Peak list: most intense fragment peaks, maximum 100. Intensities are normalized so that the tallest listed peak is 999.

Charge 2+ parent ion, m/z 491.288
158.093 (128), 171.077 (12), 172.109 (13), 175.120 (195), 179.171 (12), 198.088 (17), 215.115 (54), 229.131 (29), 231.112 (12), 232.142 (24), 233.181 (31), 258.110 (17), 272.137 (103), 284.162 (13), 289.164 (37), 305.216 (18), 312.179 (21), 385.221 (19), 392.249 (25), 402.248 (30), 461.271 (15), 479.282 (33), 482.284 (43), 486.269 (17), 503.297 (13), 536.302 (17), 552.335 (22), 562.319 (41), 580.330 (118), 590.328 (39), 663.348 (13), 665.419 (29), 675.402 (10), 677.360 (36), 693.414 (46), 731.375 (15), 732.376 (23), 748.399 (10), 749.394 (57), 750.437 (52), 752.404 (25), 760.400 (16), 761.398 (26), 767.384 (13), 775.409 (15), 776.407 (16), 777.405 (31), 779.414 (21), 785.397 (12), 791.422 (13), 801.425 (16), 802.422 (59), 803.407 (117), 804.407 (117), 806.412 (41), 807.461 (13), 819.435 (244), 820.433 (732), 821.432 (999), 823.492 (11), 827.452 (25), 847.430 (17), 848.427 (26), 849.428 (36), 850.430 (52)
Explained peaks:
y1: 175.12
y2: 232.14
y3: 289.16
y4: 402.25
y5: 503.30
y6: 590.33
b1: 392.25
b2: 479.28
b3: 580.33
b4: 693.41
b5: 750.44
b6: 807.46
y1-17: 158.09
y2-17: 215.12
y3-17: 272.14
y4-17: 385.22
y5-17: 486.27
b2-18: 461.27
b3-18: 562.32
b4-18: 675.40
a3: 552.34
a4: 665.42
p-18^2+: 482.28
intact tag: 305.22
Call: [TMTpro]-SSTLGGR
Confidence: 99%
Modified residues: a TMTpro tag on the N-terminus
Elemental formula: C34[13C]7H73N11[15N]2O14
Calculated monoisotopic mass: 980.5575 Da
Cleavages seen: 6 of 6
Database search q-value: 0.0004
Source protein: Prickle-like protein 2 (Prickle2, Q80Y24)
Precursor neutral mass: 980.561 Da
Order taken from the database: none

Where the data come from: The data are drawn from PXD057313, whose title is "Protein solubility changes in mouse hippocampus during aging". Sample from Mus musculus. Experimental condition: run type: fraction series; material: hippocampus; fraction: 34. Digestion protease: trypsin. The peptide ions were fragmented by HCD; the mass spectrometer was Orbitrap Exploris 480.